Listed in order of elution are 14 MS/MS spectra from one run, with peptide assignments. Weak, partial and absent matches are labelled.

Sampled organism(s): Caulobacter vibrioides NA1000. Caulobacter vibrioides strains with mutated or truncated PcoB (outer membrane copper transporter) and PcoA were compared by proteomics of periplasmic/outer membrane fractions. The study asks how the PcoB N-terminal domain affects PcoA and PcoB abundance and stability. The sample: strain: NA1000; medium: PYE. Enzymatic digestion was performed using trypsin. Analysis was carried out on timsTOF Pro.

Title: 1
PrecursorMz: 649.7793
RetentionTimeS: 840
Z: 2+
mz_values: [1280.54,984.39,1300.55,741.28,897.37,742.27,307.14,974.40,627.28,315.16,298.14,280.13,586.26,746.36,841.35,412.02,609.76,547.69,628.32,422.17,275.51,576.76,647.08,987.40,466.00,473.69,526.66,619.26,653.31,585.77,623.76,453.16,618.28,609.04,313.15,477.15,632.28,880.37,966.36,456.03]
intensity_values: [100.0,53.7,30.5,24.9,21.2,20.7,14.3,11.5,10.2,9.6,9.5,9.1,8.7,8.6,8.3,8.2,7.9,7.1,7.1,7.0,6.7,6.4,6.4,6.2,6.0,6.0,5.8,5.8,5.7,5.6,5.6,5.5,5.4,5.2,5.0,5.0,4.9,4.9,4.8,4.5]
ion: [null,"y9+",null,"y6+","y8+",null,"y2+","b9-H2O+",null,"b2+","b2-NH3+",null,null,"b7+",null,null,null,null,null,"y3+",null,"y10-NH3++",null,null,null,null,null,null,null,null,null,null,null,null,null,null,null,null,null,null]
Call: EK[Carbamidomethyl]SGVGMMDC[Carbamidomethyl]K (possible) or [Carbamidomethyl]-EKSGVGMMDC[Carbamidomethyl]K (unlikely)

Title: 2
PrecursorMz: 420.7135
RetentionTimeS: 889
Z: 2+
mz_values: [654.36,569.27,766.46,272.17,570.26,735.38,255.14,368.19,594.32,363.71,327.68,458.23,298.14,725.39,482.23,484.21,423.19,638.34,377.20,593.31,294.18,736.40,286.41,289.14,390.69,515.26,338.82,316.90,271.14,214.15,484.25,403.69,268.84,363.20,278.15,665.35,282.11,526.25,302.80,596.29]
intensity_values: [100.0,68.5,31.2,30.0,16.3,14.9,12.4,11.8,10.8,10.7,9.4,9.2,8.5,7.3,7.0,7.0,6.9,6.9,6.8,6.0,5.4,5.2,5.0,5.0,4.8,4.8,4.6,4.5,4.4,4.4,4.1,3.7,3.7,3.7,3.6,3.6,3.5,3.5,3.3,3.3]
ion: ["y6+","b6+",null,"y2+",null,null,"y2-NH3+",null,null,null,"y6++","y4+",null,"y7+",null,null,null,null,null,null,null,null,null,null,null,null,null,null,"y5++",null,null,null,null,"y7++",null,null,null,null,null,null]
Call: DALT[Dehydrated]GEPR (probable)

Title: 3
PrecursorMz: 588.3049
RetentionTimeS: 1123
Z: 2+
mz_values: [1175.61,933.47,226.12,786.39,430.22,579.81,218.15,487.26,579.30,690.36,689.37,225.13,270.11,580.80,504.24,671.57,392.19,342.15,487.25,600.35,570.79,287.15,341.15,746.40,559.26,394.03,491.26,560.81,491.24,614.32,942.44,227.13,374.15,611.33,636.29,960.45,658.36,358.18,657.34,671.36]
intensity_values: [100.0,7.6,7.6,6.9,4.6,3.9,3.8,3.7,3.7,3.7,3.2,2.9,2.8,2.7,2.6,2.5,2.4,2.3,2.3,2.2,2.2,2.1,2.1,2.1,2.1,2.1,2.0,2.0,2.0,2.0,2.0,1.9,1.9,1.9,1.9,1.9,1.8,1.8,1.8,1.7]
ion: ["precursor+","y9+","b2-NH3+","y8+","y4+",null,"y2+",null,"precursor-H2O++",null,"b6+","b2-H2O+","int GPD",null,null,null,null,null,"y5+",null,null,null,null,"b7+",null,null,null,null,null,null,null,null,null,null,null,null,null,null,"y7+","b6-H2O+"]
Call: GK[Carbamidomethyl]FEGLGPDAK (likely) or [Carbamidomethyl]-GKFEGLGPDAK (unlikely)

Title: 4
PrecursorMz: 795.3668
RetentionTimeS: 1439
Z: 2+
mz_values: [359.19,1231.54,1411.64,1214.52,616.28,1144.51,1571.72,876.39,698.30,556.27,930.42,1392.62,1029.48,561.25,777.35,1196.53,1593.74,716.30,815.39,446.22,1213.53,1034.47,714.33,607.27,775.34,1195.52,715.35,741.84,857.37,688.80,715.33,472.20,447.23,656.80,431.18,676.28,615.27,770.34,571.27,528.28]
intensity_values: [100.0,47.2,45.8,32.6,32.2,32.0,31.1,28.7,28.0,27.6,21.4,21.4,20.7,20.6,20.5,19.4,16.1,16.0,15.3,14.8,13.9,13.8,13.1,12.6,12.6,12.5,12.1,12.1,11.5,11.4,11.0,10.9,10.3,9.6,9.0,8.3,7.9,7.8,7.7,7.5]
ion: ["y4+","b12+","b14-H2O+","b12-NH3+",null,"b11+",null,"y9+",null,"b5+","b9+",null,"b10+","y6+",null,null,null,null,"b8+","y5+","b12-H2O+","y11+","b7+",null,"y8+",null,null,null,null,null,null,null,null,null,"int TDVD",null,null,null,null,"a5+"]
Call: VDVNQGTTDVDSPTAA (probable)

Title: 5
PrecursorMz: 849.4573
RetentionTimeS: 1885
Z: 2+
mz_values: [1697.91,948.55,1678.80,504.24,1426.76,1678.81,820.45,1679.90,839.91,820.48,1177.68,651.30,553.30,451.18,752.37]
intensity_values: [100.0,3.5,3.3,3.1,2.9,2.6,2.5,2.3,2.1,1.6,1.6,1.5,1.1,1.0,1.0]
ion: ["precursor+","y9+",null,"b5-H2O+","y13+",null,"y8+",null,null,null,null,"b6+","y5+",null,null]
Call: SLASYEVKPGLTAYAK (probable)

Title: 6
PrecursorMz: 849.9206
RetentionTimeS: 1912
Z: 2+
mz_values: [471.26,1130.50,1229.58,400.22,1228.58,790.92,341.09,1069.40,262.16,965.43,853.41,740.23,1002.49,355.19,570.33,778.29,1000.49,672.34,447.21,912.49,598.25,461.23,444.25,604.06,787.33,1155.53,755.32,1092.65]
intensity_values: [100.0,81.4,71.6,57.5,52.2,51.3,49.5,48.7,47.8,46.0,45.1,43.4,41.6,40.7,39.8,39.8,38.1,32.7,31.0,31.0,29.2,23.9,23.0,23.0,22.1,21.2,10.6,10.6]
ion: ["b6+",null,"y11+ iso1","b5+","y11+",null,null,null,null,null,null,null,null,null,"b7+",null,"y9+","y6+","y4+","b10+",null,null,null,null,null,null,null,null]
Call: GSALAAVEGRDPQIGEE (probable)

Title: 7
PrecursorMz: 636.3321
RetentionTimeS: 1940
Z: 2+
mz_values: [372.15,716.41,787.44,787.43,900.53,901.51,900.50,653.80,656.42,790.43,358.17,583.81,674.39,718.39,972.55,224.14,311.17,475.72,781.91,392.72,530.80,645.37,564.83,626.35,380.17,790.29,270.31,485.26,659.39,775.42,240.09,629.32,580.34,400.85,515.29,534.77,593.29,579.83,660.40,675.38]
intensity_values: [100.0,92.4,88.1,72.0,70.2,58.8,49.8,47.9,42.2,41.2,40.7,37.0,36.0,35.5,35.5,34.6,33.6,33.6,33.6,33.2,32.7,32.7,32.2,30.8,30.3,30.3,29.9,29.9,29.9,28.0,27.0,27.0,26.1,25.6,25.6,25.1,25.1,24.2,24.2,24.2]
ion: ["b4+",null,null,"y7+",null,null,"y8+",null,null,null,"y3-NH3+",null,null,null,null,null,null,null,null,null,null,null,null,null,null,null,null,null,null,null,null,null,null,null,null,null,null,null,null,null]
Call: GDQALALEVAQ[Deamidated]R (unlikely)

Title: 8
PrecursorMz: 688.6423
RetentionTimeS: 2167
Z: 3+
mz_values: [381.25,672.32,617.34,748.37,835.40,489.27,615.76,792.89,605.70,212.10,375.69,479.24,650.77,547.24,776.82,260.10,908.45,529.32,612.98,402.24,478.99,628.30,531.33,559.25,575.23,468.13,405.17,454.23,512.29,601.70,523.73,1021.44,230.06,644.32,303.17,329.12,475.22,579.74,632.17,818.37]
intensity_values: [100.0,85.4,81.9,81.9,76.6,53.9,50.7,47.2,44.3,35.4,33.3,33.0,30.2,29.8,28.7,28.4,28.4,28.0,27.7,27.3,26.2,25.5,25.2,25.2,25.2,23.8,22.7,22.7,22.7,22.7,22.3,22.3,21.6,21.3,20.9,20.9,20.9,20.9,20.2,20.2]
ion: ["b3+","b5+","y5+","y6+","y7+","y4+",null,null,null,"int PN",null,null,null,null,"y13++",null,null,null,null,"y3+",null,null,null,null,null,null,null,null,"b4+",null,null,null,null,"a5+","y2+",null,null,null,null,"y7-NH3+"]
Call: [Carbamidomethyl]-PLLMC[Carbamidomethyl]PNC[Carbamidomethyl]DASMQSVQR (likely)

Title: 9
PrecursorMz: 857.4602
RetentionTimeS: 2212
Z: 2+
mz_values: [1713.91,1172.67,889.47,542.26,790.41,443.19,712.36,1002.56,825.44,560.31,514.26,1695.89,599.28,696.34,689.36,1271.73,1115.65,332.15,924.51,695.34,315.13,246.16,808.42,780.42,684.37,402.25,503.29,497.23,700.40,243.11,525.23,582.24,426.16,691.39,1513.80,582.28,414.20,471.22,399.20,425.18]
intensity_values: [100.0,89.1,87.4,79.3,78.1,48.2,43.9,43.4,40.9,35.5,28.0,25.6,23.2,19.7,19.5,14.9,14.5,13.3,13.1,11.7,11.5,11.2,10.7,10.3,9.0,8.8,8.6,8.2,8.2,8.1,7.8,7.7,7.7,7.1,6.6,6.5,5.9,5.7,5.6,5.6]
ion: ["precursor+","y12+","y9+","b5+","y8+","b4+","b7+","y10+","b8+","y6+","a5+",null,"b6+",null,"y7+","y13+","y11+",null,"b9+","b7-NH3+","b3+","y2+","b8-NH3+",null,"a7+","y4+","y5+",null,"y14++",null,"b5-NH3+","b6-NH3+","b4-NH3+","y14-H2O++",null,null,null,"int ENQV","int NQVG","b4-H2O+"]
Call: AENQVGLIVTEGTGVAR (confident)

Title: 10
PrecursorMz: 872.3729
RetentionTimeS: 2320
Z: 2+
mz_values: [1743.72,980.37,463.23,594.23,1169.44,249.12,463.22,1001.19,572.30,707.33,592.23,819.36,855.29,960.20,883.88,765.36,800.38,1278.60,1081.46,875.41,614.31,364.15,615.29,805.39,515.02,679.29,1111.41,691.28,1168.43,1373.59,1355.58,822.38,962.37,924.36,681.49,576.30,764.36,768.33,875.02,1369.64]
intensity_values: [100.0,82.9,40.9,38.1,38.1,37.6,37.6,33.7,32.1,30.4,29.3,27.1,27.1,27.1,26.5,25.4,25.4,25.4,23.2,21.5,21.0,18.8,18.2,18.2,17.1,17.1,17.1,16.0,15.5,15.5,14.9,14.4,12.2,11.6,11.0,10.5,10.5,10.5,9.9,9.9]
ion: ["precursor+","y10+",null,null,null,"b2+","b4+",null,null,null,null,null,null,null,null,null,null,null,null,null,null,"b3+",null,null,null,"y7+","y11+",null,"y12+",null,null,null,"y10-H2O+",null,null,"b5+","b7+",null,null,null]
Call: TFDVLGMGEDGM[Oxidation]GEGGR (likely) or TFDVLGMGEDGM[Oxidation]GGGER (unlikely)

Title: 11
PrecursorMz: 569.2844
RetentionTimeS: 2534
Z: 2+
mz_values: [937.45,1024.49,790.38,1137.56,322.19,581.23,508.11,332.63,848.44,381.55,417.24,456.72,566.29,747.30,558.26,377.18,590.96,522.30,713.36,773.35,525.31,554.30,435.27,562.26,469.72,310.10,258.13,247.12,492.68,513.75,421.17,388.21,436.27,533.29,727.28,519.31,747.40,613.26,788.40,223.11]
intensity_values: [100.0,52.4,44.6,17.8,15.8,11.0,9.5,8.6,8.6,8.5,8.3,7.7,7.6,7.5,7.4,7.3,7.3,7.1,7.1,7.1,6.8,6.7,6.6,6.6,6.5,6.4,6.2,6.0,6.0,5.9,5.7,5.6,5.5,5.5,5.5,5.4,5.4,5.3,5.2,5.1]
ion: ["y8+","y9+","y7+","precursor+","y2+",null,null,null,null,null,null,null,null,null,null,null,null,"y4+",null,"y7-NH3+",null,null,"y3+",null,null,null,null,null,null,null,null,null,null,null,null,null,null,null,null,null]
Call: LSFD[Dehydrated]GNSLFR (likely) or LSFDGNS[Dehydrated]LFR (unlikely)

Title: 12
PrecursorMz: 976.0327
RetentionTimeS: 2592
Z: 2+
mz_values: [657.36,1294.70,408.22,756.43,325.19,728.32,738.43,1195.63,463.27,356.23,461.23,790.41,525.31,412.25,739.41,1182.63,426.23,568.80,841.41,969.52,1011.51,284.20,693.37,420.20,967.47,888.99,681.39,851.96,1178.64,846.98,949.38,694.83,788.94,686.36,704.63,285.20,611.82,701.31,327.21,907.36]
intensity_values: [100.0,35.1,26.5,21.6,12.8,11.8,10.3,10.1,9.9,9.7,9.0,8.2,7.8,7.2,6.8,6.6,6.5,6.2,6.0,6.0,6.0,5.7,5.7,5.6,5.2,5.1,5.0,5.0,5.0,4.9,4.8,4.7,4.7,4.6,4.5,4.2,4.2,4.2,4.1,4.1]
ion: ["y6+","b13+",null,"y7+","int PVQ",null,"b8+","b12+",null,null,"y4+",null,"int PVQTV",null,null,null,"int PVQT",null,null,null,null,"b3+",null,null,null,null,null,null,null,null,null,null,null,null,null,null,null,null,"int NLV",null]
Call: AVLAPGTQTENLVPVQTVN (probable)

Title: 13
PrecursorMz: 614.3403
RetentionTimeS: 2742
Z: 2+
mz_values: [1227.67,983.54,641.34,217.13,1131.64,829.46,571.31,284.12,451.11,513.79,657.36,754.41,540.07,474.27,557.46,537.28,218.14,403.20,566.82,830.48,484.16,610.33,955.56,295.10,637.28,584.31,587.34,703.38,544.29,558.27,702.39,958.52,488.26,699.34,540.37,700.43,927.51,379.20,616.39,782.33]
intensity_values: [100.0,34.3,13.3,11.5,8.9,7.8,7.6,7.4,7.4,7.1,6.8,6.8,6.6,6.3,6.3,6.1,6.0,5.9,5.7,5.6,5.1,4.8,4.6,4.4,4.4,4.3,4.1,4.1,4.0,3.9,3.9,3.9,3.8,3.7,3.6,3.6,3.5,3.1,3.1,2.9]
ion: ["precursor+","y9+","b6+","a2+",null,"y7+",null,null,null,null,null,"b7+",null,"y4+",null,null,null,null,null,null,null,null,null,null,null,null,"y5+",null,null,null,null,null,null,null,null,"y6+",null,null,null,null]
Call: PFGPELLGLER (confident)

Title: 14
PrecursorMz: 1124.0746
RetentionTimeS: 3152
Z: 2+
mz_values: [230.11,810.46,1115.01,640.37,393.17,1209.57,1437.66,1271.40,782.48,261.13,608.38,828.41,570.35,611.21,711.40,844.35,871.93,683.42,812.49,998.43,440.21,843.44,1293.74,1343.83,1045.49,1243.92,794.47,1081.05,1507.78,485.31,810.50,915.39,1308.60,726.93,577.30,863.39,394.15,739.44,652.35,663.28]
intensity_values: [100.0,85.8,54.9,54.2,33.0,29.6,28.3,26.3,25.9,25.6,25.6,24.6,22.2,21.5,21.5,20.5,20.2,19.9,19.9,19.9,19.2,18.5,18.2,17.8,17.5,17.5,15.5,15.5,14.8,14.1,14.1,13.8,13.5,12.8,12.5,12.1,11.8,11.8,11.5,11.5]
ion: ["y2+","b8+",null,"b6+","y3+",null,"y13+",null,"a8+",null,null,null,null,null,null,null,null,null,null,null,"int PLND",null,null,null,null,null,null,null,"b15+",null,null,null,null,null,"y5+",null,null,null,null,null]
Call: VALLQDGIPLNDSGNYAIYPN (probable)